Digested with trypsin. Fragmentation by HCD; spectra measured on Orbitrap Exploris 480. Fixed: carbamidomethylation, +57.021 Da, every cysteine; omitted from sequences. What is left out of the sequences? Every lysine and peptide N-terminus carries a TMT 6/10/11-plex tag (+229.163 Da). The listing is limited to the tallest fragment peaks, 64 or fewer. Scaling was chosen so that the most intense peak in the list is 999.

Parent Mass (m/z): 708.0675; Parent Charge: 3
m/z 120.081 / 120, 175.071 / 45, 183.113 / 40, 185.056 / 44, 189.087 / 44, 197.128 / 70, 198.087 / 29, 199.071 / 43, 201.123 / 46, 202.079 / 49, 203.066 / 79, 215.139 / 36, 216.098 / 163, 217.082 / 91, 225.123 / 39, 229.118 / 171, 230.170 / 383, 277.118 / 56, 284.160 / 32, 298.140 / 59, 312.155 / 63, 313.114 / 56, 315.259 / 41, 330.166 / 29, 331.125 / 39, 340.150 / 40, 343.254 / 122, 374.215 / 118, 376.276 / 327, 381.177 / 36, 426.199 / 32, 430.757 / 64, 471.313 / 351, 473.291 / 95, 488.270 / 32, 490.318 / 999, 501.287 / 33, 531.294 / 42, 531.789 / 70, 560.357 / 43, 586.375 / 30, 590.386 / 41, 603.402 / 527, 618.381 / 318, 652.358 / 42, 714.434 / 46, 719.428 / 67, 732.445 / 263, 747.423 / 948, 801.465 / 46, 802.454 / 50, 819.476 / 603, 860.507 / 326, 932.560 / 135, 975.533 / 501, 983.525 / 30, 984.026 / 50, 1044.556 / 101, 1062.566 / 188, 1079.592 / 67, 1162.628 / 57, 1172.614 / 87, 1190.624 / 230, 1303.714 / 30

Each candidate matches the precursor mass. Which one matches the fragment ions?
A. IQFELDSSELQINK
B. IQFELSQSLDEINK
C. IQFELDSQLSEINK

Answer: C
How many b and y ions does each candidate match? 10 for A, 10 for B and 15 for C.

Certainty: 0.99
Fragment matches:
mz,ion
120.081,imm F
175.071,DS-CO internal
183.113,LS-H2O internal
185.056,DS-H2O internal
189.087,SE-CO internal
198.087,SQ-H2O internal
199.071,SE-H2O internal
201.123,LS internal
203.066,DS internal
216.098,SQ internal
217.082,SE internal
229.118,LD internal
230.170,tag ion
277.118,FE internal
312.155,LSE-H2O internal
313.114,DSQ-H2O internal
315.259,a1+
330.166,LSE internal
331.125,DSQ internal
343.254,b1+
376.276,y1+
471.313,b2+
473.291,y2-NH3+
490.318,y2+
586.375,y3-NH3+
590.386,a3+
603.402,y3+
618.381,b3+
714.434,y4-H2O+
719.428,a4+
732.445,y4+
747.423,b4+
801.465,y5-H2O+
802.454,y5-NH3+
819.476,y5+
860.507,b5+
932.560,y6+
975.533,b6+
1044.556,b7-H2O+
1062.566,b7+
1162.628,a8+
1172.614,b8-H2O+
1190.624,b8+
1303.714,b9+